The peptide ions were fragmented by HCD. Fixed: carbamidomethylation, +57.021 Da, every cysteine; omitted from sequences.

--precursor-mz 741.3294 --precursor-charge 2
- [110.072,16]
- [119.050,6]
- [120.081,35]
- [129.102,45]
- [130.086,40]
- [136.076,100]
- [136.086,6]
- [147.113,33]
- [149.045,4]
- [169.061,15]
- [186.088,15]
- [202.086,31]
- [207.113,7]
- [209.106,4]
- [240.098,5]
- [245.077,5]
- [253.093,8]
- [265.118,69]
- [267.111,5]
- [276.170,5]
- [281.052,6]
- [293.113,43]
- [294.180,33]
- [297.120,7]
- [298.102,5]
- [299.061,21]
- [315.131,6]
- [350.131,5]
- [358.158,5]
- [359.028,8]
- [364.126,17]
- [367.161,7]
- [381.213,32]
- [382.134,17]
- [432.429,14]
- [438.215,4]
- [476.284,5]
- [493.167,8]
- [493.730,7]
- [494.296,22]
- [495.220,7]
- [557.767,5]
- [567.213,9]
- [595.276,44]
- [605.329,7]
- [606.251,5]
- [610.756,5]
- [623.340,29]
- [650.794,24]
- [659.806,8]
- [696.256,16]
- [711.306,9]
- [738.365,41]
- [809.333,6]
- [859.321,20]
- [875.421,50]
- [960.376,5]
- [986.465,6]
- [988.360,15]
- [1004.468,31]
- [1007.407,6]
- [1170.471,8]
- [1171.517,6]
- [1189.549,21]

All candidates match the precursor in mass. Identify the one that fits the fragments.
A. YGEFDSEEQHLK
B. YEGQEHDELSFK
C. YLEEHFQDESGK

B fits best. Looking at matched b and y ions, we get 3 for A, 15 for B and 2 for C.

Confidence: secure, 99%
Interpreted peaks: [(110.072, "immonium H"), (120.081, "immonium F"), (129.102, "y1-18"), (130.086, "y1-17"), (136.076, "immonium Y"), (147.113, "y1"), (186.088, "internal-GQ"), (245.077, "internal-DE"), (253.093, "internal-HD"), (265.118, "a2"), (267.111, "internal-EH"), (276.170, "y2-18"), (293.113, "b2"), (294.180, "y2"), (297.120, "internal-EGQ-18"), (315.131, "internal-EGQ"), (350.131, "b3"), (358.158, "internal-DEL"), (364.126, "internal-EHD-18"), (381.213, "y3"), (382.134, "internal-EHD"), (438.215, "y7^2+"), (476.284, "y4-18"), (493.730, "y8-18^2+"), (494.296, "y4"), (495.220, "internal-HDEL"), (595.276, "y10^2+"), (605.329, "y5-18"), (623.340, "y5"), (650.794, "y11-18^2+"), (738.365, "y6"), (859.321, "b7"), (875.421, "y7"), (986.465, "y8-18"), (988.360, "b8"), (1004.468, "y8"), (1170.471, "b10-18"), (1189.549, "y10")]